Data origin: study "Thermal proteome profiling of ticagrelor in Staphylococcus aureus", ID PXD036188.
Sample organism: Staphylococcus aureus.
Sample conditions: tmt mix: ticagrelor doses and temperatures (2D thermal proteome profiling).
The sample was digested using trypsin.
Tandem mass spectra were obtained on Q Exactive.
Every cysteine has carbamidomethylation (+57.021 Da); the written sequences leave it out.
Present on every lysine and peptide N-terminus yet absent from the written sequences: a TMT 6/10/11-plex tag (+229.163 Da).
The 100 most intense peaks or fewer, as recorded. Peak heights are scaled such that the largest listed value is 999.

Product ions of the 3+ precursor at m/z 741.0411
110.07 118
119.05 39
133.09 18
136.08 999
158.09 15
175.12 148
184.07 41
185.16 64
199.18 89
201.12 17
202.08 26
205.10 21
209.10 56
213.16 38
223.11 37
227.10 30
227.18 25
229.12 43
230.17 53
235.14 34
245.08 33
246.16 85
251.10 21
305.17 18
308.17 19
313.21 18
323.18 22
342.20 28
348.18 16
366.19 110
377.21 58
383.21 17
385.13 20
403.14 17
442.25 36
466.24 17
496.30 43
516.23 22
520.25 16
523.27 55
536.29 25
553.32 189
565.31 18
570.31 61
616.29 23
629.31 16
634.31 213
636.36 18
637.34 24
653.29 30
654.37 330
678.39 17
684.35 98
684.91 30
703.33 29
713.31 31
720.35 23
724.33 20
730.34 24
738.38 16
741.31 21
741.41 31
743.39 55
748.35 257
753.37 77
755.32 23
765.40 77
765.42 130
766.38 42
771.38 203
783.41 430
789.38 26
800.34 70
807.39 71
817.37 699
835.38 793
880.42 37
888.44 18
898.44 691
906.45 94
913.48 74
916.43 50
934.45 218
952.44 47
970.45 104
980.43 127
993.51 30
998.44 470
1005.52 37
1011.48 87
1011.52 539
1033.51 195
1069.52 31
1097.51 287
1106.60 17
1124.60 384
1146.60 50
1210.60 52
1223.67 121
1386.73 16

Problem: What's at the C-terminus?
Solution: Residue: arginine (R).

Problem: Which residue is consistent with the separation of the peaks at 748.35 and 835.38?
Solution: The gap equals 87.03 and corresponds to serine (S), which has a residue mass of 87.03.

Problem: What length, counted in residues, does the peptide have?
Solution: 17 residues.

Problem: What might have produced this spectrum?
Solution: M[Oxidation]EQNSYVIIDETGIHAR
Match confidence: very strong, 99%

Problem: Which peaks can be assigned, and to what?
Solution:
110.07,Imm-H
136.08,Imm-Y
158.09,y1-NH3
175.12,y1
184.07,internal NS-H2O
185.16,internal VI-CO
199.18,internal II-CO
201.12,internal ID-CO
202.08,internal NS
209.10,internal HA
213.16,internal VI
223.11,internal SY-CO
227.18,internal II
229.12,internal ID
230.17,intact tag
245.08,internal DE
246.16,y2
251.10,internal SY
308.17,internal GIH
342.20,internal IID
366.19,y3-NH3
377.21,b1
383.21,y3
403.14,internal DETG
442.25,b2-CH4SO
496.30,y4
536.29,y5-NH3
553.32,y5
570.31,b3-CH4SO
616.29,b3-H2O
634.31,b3
636.36,y6-H2O
637.34,y6-NH3
654.37,y6
684.35,b4-CH4SO
720.35,a4
730.34,b4-H2O
748.35,b4
765.40,y7-H2O
766.38,y7-NH3
771.38,b5-CH4SO
783.41,y7
807.39,a5
817.37,b5-H2O
835.38,b5
880.42,y8-H2O
898.44,y8
934.45,b6-CH4SO
970.45,a6
980.43,b6-H2O
993.51,y9-H2O
998.44,b6
1011.52,y9
1033.51,b7-CH4SO
1069.52,a7
1097.51,b7
1106.60,y10-H2O
1124.60,y10
1146.60,b8-CH4SO
1210.60,b8
1223.67,y11
1386.73,y12

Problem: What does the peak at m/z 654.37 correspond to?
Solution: m/z 654.37 corresponds to y6, i.e. the last 6 residues (TGIHAR), charge 1+.

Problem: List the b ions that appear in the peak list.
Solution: b1, b3, b4, b5, b6, b7 and b8.

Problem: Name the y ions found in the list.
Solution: y1, y2, y3, y4, y5, y6, y7, y8, y9, y10, y11 and y12.

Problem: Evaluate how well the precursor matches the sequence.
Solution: From the calculated m/z, 741.0422, an error of -1.5 ppm follows.